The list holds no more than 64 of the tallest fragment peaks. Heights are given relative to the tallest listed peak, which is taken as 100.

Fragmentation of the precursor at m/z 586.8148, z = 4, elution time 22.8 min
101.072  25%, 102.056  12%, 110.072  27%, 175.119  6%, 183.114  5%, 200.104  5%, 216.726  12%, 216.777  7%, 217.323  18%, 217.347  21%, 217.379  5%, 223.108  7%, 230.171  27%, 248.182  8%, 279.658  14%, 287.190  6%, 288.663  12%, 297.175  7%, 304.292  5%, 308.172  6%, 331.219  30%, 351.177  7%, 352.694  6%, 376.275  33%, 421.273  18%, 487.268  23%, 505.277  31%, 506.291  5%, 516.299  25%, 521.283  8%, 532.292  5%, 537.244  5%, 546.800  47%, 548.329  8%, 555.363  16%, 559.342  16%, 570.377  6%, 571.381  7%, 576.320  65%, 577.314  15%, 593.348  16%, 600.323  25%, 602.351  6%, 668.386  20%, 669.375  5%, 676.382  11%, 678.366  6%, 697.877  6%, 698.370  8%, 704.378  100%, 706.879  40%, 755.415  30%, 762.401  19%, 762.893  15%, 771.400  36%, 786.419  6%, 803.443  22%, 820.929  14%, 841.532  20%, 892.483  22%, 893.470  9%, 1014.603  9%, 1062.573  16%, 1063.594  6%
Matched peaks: y1 +K[+229.1629] = 376.275; y3 +YE = 668.386; y4 +S = 755.415; y5 +H = 892.483; y7 +GL = 1062.573; y8++ +H = 600.323; y10++ +GV = 678.366; y11++ +G = 706.879; y12++ +E = 771.400; y13++ +V = 820.929; b1 +[+229.1629]-T = 331.219; b3 +SS = 505.277; b4 +A = 576.320; b5 +Q = 704.378; b6 +V = 803.443; y10-H2O++ = 669.375; y11-H2O++ = 697.877; y11-NH3++ = 698.370; y12-H2O++ = 762.401; y12-NH3++ = 762.893; b3-H2O = 487.268; b6-NH3 = 786.419; a5 = 676.382; internal AQ = 200.104; internal HGL = 308.172; internal GGVH = 351.177; immonium Q = 101.072; immonium E = 102.056; immonium H = 110.072; tag ion = 230.171
Peptide: [+229.1629]-TSSAQVEGGVHGLHSYEK[+229.1629], very strong, 99%
Molecular formula: C96[13C]8H164N26[15N]2O33; Theoretical neutral mass: 2343.2225 Da; Mass error: +3.2 ppm; Explained intensity: 64%; Protein: Inosine-5'-monophosphate dehydrogenase 2 (Impdh2, E9PU28); Residues: 494-511; Observed mass: 2343.230 Da; Residues the ladder does not order: G9-V10, G12-L13, Y16-E17

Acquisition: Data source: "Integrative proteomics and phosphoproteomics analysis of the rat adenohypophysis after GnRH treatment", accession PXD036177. The analysed material came from Rattus norvegicus. Conditions of this sample: material: adenohypophysis; multiplexed conditions: negative control and GnRH (gonadorelin) treated. Proteins were cut into peptides with trypsin. Instrument: Q Exactive HF, HCD.